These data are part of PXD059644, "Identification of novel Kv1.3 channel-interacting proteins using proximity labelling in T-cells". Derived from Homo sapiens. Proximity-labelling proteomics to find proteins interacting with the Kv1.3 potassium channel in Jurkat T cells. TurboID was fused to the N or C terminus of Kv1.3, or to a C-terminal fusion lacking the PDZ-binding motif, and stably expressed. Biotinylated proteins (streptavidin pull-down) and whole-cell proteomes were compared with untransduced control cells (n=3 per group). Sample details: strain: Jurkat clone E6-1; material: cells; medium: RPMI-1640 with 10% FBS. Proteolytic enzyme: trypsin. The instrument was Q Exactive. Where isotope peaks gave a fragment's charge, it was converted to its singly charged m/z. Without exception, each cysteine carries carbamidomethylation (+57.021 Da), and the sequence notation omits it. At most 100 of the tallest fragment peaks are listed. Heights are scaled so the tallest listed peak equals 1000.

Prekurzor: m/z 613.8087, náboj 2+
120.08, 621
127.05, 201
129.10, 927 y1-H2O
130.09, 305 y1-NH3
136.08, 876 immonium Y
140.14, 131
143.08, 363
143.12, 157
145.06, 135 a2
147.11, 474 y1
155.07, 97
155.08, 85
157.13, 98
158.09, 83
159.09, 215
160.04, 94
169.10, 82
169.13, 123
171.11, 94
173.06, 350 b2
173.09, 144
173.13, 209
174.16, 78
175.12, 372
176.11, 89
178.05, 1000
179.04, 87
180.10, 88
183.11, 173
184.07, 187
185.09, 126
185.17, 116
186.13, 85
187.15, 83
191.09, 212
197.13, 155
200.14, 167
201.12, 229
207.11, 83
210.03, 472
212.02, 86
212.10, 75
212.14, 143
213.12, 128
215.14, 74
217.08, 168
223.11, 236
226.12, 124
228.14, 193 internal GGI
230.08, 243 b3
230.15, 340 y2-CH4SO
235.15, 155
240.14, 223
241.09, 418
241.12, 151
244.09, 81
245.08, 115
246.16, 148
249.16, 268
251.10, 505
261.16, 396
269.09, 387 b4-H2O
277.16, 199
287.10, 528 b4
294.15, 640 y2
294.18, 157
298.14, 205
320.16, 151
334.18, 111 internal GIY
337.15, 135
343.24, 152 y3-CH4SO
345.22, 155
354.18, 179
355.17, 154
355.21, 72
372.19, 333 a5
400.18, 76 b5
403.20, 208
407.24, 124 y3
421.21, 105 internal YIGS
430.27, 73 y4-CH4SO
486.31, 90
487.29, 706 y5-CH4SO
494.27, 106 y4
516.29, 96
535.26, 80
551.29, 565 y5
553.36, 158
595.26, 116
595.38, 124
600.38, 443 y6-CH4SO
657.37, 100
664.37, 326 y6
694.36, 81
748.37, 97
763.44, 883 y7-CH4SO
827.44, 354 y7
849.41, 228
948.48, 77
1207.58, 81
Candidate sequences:
  GDGGIYIGSIM(ox)K (0.99)
Mods: oxidation on M11
Chemical formula: C53H87N13O18S
Matched intensity: 43%
Bond coverage: 10 of 11
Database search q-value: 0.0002
Measured neutral mass: 1225.603 Da
Order not fixed by the main ion series: G1-D2